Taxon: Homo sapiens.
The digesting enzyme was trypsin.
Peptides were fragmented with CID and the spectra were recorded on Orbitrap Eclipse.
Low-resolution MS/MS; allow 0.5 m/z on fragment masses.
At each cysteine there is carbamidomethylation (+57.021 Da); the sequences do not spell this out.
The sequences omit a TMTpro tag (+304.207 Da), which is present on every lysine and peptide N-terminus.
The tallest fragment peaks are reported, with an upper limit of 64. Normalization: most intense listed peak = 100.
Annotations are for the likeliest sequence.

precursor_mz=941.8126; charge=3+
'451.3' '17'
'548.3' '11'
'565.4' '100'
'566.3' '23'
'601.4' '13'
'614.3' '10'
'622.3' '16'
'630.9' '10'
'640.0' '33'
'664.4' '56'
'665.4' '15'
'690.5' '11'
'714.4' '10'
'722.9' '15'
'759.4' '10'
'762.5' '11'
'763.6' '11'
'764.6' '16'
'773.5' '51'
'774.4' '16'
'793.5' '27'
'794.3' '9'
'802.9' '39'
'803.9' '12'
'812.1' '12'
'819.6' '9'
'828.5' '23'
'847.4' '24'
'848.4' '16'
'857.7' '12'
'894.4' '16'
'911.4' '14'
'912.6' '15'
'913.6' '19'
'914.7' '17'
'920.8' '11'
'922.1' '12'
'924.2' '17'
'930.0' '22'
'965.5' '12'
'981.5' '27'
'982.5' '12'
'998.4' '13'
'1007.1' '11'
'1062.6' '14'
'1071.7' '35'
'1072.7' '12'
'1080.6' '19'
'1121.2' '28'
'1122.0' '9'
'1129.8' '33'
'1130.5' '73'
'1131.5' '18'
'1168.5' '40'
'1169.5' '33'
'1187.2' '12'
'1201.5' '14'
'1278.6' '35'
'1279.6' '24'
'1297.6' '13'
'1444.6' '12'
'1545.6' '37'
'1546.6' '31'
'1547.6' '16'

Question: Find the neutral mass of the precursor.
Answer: In daltons, 2822.416, from (m/z − 1.00728) × 3.

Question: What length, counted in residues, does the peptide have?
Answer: It has 21 residues.

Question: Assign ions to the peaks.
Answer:
mz,ion
451.3,y(1)
548.3,y(2)-NH3
565.4,y(2)
566.3,y(2) iso1
622.3,b(3)
640.0,y(9)++
664.4,y(3)
665.4,y(3) iso1
690.5,y(10)++
722.9,b(11)++
773.5,b(12)++
793.5,y(4)
794.3,y(4) iso1
828.5,y(12)++
857.7,b(14)++
894.4,y(5)
911.4,b(6)
913.6,y(14)++
922.1,b(15)++
965.5,b(16)++
981.5,y(6)
982.5,y(6) iso1
998.4,b(7)
1007.1,b(17)-H2O++
1071.7,b(18)-H2O++
1080.6,b(18)++
1121.2,b(19)-H2O++
1129.8,b(19)++
1168.5,b(9)
1169.5,b(9) iso1
1187.2,b(20)++
1278.6,y(9)
1279.6,y(9) iso1
1297.6,b(10)
1444.6,b(11)
1545.6,b(12)
1546.6,b(12) iso1

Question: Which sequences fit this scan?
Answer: GLFSSDSGIEM[Oxidation]TPAESTEVNK, secure, 99%

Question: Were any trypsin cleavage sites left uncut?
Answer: Missed sites: 0.